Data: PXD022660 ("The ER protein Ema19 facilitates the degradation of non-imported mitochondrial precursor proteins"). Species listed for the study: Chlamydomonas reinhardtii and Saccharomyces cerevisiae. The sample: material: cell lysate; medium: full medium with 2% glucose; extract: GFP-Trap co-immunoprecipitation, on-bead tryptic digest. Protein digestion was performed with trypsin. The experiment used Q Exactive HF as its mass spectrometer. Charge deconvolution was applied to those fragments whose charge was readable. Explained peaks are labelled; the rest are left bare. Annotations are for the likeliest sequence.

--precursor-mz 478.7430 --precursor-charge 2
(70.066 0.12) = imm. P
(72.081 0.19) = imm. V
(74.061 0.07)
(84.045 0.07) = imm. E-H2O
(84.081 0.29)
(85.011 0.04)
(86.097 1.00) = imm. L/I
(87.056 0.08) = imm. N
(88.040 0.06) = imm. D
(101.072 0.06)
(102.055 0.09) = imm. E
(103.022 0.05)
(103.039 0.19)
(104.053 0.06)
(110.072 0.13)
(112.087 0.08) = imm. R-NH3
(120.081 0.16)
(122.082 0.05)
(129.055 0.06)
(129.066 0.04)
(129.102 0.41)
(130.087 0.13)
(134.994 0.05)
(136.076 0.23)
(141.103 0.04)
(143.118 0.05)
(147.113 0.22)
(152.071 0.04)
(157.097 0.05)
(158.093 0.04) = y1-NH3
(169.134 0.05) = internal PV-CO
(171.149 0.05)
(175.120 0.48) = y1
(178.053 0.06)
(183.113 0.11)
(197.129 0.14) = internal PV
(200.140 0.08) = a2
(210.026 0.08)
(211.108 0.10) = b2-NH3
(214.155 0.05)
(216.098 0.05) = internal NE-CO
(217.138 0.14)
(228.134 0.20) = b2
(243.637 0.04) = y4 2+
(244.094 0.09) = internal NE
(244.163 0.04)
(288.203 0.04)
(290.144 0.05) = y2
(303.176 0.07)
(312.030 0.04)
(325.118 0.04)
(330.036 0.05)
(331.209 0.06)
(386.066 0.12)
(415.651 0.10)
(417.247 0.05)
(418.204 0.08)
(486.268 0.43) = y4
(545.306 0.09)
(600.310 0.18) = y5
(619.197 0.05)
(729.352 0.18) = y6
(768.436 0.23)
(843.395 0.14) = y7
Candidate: INENPVDR
Probability: 0.99
Next best: none found
Modified residues: none
Chemical formula: C39H65N13O15
Calculated mass: 955.4723 Da
Matched intensity: 50%
Bonds covered: 6 of 7
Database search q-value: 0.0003
Protein match: Probable trehalase (NTH2, P35172)
Protein positions: 206-213
Species: Saccharomyces cerevisiae